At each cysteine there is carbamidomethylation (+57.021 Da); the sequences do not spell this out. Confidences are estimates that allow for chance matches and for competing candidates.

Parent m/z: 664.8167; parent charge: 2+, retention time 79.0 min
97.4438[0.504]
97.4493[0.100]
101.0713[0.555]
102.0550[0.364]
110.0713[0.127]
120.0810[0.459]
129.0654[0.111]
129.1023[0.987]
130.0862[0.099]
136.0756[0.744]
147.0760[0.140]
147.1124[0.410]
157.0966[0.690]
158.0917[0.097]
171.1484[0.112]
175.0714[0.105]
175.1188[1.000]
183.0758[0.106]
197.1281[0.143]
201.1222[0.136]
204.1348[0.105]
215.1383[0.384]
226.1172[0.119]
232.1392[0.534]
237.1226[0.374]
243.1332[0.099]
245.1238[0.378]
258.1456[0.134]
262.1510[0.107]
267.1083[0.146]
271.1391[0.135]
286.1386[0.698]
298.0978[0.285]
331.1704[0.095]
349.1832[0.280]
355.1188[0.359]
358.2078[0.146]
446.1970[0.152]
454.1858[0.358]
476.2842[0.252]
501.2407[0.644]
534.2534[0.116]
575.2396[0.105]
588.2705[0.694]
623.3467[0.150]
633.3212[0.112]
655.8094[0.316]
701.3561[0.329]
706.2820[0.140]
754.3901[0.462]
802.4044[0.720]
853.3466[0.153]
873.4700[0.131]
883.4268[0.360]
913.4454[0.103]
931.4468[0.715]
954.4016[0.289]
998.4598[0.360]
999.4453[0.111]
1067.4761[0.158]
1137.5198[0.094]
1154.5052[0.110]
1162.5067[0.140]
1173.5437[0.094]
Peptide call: SSRDEMFTLSR [99%]
Chemical formula: C54H89N17O20S
Theoretical neutral mass: 1327.6190 Da
Matched intensity: 33%
Bond coverage: 9 of 10
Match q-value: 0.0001
From protein: Myosin-14 (Myh14, Q6URW6)
Position in protein: 1687-1697
Protein's organism: Mus musculus
Observed mass: 1327.619 Da
Explained peaks:
97.4438[0.504] (none)
97.4493[0.100] (none)
101.0713[0.555] (none)
102.0550[0.364] (Imm-E)
110.0713[0.127] (none)
120.0810[0.459] (Imm-F)
129.0654[0.111] (none)
129.1023[0.987] (none)
130.0862[0.099] (none)
136.0756[0.744] (none)
147.0760[0.140] (a2+)
147.1124[0.410] (none)
157.0966[0.690] (none)
158.0917[0.097] (y1-NH3+)
171.1484[0.112] (none)
175.0714[0.105] (b2+)
175.1188[1.000] (y1+)
183.0758[0.106] (none)
197.1281[0.143] (none)
201.1222[0.136] (none)
204.1348[0.105] (none)
215.1383[0.384] (none)
226.1172[0.119] (none)
232.1392[0.534] (none)
237.1226[0.374] (none)
243.1332[0.099] (none)
245.1238[0.378] (y2-NH3+)
258.1456[0.134] (none)
262.1510[0.107] (y2+)
267.1083[0.146] (none)
271.1391[0.135] (none)
286.1386[0.698] (none)
298.0978[0.285] (none)
331.1704[0.095] (b3+)
349.1832[0.280] (none)
355.1188[0.359] (none)
358.2078[0.146] (y3-NH3+)
446.1970[0.152] (b4+)
454.1858[0.358] (none)
476.2842[0.252] (y4+)
501.2407[0.644] (none)
534.2534[0.116] (b9++)
575.2396[0.105] (b5+)
588.2705[0.694] (none)
623.3467[0.150] (y5+)
633.3212[0.112] (none)
655.8094[0.316] (prec-H2O++)
701.3561[0.329] (none)
706.2820[0.140] (b6+)
754.3901[0.462] (y6+)
802.4044[0.720] (none)
853.3466[0.153] (b7+)
873.4700[0.131] (none)
883.4268[0.360] (y7+)
913.4454[0.103] (none)
931.4468[0.715] (none)
954.4016[0.289] (b8+)
998.4598[0.360] (y8+)
999.4453[0.111] (none)
1067.4761[0.158] (b9+)
1137.5198[0.094] (y9-NH3+)
1154.5052[0.110] (b10+)
1162.5067[0.140] (none)
1173.5437[0.094] (none)
Further peaks fit a co-eluting peptide: GVEIETISPGDGR (2+), giving b2+ 157.0966, y2+ 232.1392, b3+ 286.1386, y5+ 501.2407, y6+ 588.2705, y7+ 701.3561, y8+ 802.4044, y9+ 931.4468

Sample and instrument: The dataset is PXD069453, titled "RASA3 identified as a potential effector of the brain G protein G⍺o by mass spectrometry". Sampled organism(s): Mus musculus. The sample: material: whole brain lysate immunoprecipitate; treatment: control IgG IP; extract: gel plug in-gel tryptic digest. Proteins were digested with trypsin. Setup: Q Exactive Plus, HCD.